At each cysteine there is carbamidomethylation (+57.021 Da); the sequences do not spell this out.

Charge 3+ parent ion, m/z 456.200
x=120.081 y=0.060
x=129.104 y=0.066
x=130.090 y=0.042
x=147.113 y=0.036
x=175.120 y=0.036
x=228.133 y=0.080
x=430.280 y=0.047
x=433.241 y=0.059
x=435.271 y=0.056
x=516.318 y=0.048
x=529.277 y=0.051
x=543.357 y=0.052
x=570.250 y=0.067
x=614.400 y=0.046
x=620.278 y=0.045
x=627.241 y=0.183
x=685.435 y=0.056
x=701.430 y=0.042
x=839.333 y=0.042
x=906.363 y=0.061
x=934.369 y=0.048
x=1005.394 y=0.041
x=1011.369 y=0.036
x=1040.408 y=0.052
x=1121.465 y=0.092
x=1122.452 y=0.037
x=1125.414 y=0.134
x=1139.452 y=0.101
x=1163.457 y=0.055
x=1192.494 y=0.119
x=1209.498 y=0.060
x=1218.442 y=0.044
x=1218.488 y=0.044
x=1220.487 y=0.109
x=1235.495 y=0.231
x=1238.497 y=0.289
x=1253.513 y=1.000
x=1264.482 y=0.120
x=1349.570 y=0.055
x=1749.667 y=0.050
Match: INVYYNEATGGK + a calcium ion in place of two protons (+37.947 Da) (site open)
Assignment confidence: good, 90%
Assignments:
- y1-H2O, 129.104
- y1, 147.113
- b2, 228.133
- y5, 433.241
- a7, 906.363
- b7, 934.369
- b8, 1005.394
- y9, 1040.408
- y10-H2O, 1121.465
- y10-NH3, 1122.452
- y10, 1139.452
- b10, 1163.457
- a11, 1192.494
- b11, 1220.487
- y11-H2O, 1235.495
- y11, 1253.513

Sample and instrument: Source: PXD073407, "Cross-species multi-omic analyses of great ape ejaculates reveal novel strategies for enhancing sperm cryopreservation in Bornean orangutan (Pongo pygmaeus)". The study covers Pan troglodytes and Pongo pygmaeus. Digestion of the proteins employed trypsin. Instrument | Orbitrap Fusion.